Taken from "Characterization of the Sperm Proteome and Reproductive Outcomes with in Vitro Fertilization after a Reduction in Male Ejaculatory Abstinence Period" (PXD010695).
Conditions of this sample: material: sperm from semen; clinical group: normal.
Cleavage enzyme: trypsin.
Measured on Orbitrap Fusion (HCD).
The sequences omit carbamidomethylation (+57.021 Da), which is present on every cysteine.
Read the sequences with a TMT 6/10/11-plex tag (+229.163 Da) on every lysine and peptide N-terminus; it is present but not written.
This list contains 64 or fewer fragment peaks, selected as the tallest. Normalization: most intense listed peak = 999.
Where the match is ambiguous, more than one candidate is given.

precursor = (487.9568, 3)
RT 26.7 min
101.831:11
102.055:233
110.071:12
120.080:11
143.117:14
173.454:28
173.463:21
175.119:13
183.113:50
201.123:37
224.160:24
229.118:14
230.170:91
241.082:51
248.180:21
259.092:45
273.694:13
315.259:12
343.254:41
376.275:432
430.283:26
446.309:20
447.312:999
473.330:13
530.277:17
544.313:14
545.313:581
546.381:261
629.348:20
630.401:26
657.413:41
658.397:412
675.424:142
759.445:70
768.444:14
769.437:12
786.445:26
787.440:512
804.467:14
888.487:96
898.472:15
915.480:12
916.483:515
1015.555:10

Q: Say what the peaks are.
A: 376.275 is y1 | 447.312 is y2 | 224.160 is y2^2+ | 546.381 is y3 | 273.694 is y3^2+ | 675.424 is y4 | 804.467 is y5 | 343.254 is b1 | 430.283 is b2 | 545.313 is b3 | 658.397 is b4 | 787.440 is b5 | 916.483 is b6 | 1015.555 is b7 | 657.413 is y4-18 | 898.472 is b6-18 | 315.259 is a1 | 630.401 is a4 | 759.445 is a5 | 888.487 is a6 | 201.123 is DL-28 internal | 229.118 is DL internal | 241.082 is EE-18 internal | 259.092 is EE internal | 102.055 is imm E | 230.170 is intact tag

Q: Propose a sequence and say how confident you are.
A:
1. LSDLEEVAK, almost certain

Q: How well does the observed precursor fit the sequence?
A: Calculation gives m/z 487.9570, hence an error of -0.4 ppm.